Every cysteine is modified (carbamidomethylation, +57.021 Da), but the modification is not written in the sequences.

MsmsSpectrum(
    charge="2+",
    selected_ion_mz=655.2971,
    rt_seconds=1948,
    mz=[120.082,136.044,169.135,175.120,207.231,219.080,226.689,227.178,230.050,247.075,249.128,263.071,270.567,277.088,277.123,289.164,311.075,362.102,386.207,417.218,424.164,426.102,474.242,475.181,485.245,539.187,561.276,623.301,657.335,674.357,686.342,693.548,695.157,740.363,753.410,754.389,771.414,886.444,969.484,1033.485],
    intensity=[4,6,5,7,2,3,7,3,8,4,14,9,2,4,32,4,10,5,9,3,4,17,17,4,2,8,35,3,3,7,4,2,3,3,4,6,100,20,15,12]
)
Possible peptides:
#1 LM[+31.9898]M[+15.9949]DPLSGQNR	90%
Molecular formula: C51H88N16O20S2
Mass error: -0.4 ppm
Explained intensity: 83%
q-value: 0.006
From protein: Heterogeneous nuclear ribonucleoprotein R (HNRNPR, O43390)
Protein positions: 196-206
Species: Homo sapiens
Measured neutral mass: 1308.580 Da
Fragment ions: y1 175.120 | y2 289.164 | y3 417.218 | y4 474.242 | y5 561.276 | y6 674.357 | y7 771.414 | y7++ 386.207 | y8 886.444 | y9 1033.485 | b2 277.123 | b3 424.164 | b4 539.187 | y6-NH3 657.335 | y7-H2O 753.410 | y7-NH3 754.389 | y9-CH4SO 969.484 | a2 249.128 | prec-CH4SO++ 623.301 | int. M[+15.9949]D 263.071 | int. M[+31.9898]M[+15.9949] 311.075 | int. M[+31.9898]M[+15.9949]D 426.102

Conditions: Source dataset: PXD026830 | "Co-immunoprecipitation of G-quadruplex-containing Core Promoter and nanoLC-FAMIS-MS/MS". This one is from Homo sapiens. Experimental condition: strain: HEK293T; material: nuclear extract; extract: pull-down with biotinylated G4-containing core promoter DNA; treatment: TMPyP4; dose: 20 µM. Enzymatic digestion was performed using trypsin. Fragmentation: HCD; instrument: Orbitrap Exploris 480.